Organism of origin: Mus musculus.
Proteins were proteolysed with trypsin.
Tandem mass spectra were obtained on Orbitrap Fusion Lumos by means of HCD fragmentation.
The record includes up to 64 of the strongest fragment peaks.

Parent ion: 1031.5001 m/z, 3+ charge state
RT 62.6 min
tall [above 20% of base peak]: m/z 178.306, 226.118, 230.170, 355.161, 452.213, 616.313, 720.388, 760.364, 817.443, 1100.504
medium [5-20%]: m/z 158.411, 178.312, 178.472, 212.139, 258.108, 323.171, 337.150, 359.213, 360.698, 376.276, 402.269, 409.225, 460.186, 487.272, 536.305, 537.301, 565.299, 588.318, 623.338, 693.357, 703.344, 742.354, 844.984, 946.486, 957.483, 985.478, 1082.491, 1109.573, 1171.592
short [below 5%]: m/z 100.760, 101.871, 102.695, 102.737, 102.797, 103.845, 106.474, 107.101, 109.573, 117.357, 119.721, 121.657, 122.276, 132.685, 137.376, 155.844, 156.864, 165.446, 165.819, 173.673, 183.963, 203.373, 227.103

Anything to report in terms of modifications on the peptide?
Yes. Modification list: a TMT 6/10/11-plex tag on the N-terminus, carbamidomethylation on C22 and a TMT 6/10/11-plex tag on K23.

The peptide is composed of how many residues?
The peptide is 23 residues long.

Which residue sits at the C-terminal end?
K, lysine.

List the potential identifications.
(+229.16)-EQESGPQDPPQELQEPQEPPSC(+57.02)K(+229.16) - 99%

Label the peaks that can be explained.
226.12 int PQ, 227.10 int EP, 230.17 cleaved tag, 258.11 int QE, 323.17 int PPQ, 337.15 int PQE-H2O, 355.16 int PQE, 359.21 b1, 360.70 y4^2, 376.28 y1, 409.23 y5^2, 452.21 int PPQE, 487.27 b2, 536.31 y2, 565.30 int PPQEL, 588.32 a3, 616.31 b3, 623.34 y3, 693.36 int PPQELQ, 703.34 b4, 720.39 y4, 742.35 b5-H2O, 760.36 b5, 817.44 y5, 946.49 y6, 957.48 a7, 985.48 b7, 1082.49 b8-H2O, 1100.50 b8, 1171.59 y8